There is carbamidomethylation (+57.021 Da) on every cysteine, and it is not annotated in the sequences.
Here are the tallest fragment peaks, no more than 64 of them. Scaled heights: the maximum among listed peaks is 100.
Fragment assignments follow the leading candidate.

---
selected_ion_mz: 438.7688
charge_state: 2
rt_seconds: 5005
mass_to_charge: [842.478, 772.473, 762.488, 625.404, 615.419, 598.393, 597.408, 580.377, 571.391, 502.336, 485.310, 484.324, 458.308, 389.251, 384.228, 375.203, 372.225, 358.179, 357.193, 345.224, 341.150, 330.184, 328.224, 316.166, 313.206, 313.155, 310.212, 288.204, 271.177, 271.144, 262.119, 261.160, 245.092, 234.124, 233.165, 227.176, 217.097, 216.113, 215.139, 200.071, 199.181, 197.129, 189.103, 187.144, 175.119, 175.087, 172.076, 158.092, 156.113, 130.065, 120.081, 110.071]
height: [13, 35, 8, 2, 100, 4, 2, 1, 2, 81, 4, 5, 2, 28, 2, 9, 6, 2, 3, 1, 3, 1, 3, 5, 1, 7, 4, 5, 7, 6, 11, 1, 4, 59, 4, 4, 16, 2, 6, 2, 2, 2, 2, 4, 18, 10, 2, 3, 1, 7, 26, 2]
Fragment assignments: 615.419 [y5], 502.336 [y4], 234.124 [a2], 389.251 [y3], 120.081 [immonium F], 175.119 [y1], 262.119 [b2], 375.203 [b3], 762.488 [y6], 271.177 [y2-NH3], 215.139 [int LT], 372.225 [y3-NH3], 484.324 [y4-H2O], 288.204 [y2], 233.165 [int FL-CO], 485.310 [y4-NH3], 187.144 [int LT-CO], 227.176 [int LL], 598.393 [y5-NH3], 245.092 [b2-NH3], 310.212 [int LLT-H2O], 158.092 [y1-NH3], 357.193 [b3-H2O], 328.224 [int LLT], 597.408 [y5-H2O], 199.181 [int LL-CO], 358.179 [b3-NH3], 197.129 [int LT-H2O], 261.160 [int FL]
Peptide: NFLLTLR
Confidence in the match: 0.99
PTMs: none
Calculated mass: 875.5229 Da
Matched intensity: 77%
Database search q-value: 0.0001
Precursor neutral mass: 875.523 Da
Residues the ladder does not order: none

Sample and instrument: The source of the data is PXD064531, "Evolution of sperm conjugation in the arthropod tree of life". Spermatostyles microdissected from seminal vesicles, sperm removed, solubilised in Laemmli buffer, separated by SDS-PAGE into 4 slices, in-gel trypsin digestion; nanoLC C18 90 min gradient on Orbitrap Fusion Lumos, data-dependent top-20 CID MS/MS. Sample conditions: organism: Cuerna striata; material: spermatostyles (pooled from several males); extract: SDS-PAGE gel slice, in-gel tryptic digest; fraction: gel slice 3. The proteins underwent trypsin digestion. Instrument | Orbitrap Fusion Lumos.